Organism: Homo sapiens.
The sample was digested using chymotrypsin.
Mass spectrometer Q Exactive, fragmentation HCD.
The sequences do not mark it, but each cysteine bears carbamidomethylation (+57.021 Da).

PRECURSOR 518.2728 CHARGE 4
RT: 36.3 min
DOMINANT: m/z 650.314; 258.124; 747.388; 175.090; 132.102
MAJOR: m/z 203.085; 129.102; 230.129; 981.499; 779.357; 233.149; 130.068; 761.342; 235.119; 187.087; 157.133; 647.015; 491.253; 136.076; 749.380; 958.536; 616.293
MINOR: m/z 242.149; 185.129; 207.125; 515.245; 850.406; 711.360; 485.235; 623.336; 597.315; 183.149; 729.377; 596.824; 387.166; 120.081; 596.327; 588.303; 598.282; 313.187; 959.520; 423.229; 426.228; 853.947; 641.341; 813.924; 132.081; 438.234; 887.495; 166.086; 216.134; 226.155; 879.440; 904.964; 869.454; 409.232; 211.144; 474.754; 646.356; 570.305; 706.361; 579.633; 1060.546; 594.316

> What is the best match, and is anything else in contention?
MALQSKGYPLPHPKSSDTL [0.99]

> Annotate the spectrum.
132.102 y1+, 136.076 immonium Y, 175.090 a2+, 203.085 b2+, 233.149 y2+, 313.187 int(ALQ), 491.253 y9++, 515.245 int(PKSSD), 596.327 y11++, 596.824 y11++ isotope, 616.293 int(PKSSDT), 623.336 y17+++, 641.341 b6-H2O+, 647.015 y18+++, 706.361 y13++, 729.377 y7-H2O+, 747.388 y7+, 813.924 y15++, 879.440 b8+, 981.499 y9+

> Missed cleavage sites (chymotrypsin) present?
1, after L3.

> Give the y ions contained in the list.
y1, y2, y7, y9, y11, y13, y15, y17 and y18.

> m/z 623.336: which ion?
The annotation at m/z 623.336 is y17+++, which stands for the last 17 residues (LQSKGYPLPHPKSSDTL), charge 3+.